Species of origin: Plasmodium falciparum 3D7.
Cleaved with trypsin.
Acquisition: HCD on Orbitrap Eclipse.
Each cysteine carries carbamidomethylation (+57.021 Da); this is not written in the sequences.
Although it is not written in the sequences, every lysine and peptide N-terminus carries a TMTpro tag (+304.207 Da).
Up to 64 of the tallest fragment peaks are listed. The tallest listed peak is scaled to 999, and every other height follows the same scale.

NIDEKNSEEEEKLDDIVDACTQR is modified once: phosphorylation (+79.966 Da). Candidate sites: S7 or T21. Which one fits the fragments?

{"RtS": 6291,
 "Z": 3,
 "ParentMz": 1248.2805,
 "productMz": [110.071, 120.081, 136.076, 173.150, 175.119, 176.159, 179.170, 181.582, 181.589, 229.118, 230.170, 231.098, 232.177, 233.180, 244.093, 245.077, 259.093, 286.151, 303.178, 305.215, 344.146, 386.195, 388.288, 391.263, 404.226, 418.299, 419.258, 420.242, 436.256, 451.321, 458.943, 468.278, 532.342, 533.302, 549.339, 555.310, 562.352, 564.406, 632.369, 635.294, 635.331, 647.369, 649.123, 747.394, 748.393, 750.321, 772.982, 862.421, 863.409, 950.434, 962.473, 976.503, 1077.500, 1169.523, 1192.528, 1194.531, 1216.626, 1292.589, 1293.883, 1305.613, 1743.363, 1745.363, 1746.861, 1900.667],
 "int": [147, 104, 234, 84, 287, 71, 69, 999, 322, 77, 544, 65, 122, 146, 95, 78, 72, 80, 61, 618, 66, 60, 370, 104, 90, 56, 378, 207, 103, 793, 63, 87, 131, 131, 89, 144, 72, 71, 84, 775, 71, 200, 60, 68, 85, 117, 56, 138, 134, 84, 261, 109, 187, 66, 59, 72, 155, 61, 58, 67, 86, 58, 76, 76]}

The peptide is NIDEKNS[Phospho]EEEEKLDDIVDACTQR; the site is S7. S7 fits y5+ at 635.294, y8+ at 962.473 and y9+ at 1077.500; the alternative, T21, fails to.

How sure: high
Peak assignments: {"y1+": 175.119, "y2-NH3+": 286.151, "y2+": 303.178, "tag ion": 305.215, "internal LDD": 344.146, "a1+": 391.263, "y3+": 404.226, "b1+": 419.258, "b2+": 532.342, "y5+": 635.294, "b3+": 647.369, "y6+": 750.321, "y8+": 962.473, "y9+": 1077.500, "y10+": 1192.528, "y11+": 1305.613}